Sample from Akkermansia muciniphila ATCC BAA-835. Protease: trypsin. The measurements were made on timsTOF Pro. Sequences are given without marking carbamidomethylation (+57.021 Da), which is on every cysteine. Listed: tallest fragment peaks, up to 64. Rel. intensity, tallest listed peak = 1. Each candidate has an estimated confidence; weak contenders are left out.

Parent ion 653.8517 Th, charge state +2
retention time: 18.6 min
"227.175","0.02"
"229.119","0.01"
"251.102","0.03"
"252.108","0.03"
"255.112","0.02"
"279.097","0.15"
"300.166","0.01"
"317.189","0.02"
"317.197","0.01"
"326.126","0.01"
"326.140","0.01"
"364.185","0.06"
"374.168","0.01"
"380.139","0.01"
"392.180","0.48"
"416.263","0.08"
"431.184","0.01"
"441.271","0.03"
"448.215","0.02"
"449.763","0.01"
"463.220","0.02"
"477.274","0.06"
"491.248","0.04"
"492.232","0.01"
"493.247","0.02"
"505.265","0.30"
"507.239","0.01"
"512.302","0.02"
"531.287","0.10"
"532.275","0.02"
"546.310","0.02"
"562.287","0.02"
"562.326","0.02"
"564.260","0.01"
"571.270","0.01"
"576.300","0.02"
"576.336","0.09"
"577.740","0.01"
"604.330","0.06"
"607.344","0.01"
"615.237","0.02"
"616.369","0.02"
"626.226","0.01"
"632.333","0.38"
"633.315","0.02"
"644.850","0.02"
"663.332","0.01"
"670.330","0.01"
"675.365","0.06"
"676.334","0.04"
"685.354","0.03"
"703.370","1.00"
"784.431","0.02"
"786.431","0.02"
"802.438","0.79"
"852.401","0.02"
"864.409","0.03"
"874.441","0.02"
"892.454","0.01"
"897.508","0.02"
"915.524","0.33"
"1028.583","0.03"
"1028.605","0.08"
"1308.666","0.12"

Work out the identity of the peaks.
mz,ion
227.18,internal-IL
229.12,internal-DI
251.10,a2+
279.10,b2+
300.17,y3-NH3+
364.19,a3+
374.17,b3-H2O+
392.18,b3+
416.26,y4+
441.27,internal-DILV
505.27,b4+
531.29,y5+
576.34,a5+
604.33,b5+
632.33,y6+
644.85,prec-H2O++
675.37,b6+
685.35,y7-H2O+
703.37,y7+
784.43,y8-H2O+
802.44,y8+
897.51,y9-H2O+
915.52,y9+
1028.61,y10+

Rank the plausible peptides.
  YDILVATDVAAR, 99%

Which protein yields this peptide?
DEAD/DEAH box helicase domain protein (Amuc_2025, B2UP64), residues 291 to 302.

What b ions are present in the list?
b2, b3, b4, b5 and b6.